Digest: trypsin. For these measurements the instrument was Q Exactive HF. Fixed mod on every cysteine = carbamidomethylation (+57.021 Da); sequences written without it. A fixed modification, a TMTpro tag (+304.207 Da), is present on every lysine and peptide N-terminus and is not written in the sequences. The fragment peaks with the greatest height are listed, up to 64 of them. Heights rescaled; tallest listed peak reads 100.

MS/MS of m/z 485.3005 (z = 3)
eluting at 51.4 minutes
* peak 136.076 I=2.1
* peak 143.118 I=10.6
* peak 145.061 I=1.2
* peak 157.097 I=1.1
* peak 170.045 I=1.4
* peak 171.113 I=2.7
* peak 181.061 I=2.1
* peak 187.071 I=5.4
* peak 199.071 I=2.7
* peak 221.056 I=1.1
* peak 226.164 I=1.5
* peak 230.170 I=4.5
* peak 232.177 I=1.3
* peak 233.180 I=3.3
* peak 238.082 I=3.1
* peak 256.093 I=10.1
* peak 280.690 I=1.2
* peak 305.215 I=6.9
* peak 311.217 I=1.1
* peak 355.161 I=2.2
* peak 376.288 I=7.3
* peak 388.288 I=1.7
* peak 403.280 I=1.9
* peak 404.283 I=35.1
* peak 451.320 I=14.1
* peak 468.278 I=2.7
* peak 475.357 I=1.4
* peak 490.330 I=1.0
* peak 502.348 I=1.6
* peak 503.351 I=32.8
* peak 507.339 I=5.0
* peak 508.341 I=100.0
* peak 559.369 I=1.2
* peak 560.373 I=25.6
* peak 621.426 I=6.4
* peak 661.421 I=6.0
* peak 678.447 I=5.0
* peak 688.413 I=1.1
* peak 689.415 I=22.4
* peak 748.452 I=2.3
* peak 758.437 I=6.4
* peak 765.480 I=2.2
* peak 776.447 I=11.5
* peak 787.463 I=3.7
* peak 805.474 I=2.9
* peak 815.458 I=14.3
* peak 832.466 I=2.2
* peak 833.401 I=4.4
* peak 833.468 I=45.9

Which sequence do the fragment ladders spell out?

At charge 3+, a precursor m/z of 485.3005 gives a neutral mass of 1452.880 Da.

y series, reading in from the C-terminus, initial value water plus a proton (19.018):
y1 451.320: +432.302 = K(+304.21)
y2 508.341: +57.021 = G
y3 621.426: +113.085 = L/I
y4 678.447: +57.021 = G
y5 765.480: +87.033 = S
Last y ion to MH+: 688.41 = residues not identified by this step

b ladder, starting at 1.007 for a proton, read from the N-terminus:
b1 404.283: +403.276 = V with the terminal +304.21
b2 503.351: +99.068 = V
b3 560.373: +57.022 = G
b4 689.415: +129.042 = E
b5 776.447: +87.032 = S
b6 833.468: +57.021 = G
Last b -> MH+ - H2O (whole peptide): 602.41 = residues not identified by this step

The peptide comes out as VVGESGLGK, calculated mass 1452.880 Da. The ladders do not distinguish L from I.

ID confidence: 99%
Annotated peaks: 143.12 (int. GL-CO), 145.06 (int. SG), 157.10 (int. VG), 171.11 (int. GL), 187.07 (int. GE), 226.16 (y1++), 305.22 (whole tag), 311.22 (y3++), 376.29 (a1), 404.28 (b1), 451.32 (y1), 475.36 (a2), 490.33 (y2-H2O), 503.35 (b2), 508.34 (y2), 560.37 (b3), 621.43 (y3), 661.42 (y4-NH3), 678.45 (y4), 689.42 (b4), 748.45 (y5-NH3), 758.44 (b5-H2O), 765.48 (y5), 776.45 (b5), 805.47 (a6), 815.46 (b6-H2O), 833.47 (b6)